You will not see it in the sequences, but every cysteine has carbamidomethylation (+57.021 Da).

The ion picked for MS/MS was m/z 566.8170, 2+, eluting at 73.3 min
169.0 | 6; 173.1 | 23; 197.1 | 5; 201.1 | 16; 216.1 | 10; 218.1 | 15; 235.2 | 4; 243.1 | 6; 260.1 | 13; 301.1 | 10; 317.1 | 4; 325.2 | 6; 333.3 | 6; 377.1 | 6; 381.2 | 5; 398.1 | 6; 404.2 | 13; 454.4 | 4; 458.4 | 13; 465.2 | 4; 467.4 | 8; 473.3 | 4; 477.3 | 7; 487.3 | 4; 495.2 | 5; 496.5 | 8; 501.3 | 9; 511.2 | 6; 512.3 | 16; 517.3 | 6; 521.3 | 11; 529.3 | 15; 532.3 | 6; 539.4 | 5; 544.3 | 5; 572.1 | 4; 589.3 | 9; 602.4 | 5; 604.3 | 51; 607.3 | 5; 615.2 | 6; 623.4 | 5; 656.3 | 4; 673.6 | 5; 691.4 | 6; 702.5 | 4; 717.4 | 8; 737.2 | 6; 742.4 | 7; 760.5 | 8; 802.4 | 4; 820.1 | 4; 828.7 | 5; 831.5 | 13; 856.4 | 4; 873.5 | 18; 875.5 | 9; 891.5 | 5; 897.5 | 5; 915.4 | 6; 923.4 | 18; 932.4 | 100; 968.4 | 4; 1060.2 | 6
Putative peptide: TVTNLSIADAK
Est. probability: 50%
Not ruled out: TVTNISIADAK 50%
Precursor neutral mass: 1131.619 Da
Matched peaks under the best match: {"a2": 173.1, "b2": 201.1, "y2": 218.1, "y3": 333.3, "y4": 404.2, "a5": 501.3, "b5-H2O": 511.2, "b5-NH3": 512.3, "y5": 517.3, "b5": 529.3, "y6": 604.3, "y7": 717.4, "y8": 831.5, "b9-H2O": 897.5, "y9": 932.4, "b10-H2O": 968.4}

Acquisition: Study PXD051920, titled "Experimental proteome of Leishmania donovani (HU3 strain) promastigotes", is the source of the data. The sample analysed here came from Leishmania donovani. Sample conditions: strain: HU3; material: promastigote cells; time: mid-logarithmic growth phase; medium: RPMI with 10% fetal bovine serum and hemin. The protease here was trypsin. Spectra were acquired on LTQ Orbitrap Velos. Expect fragment mass errors of up to 0.5 m/z.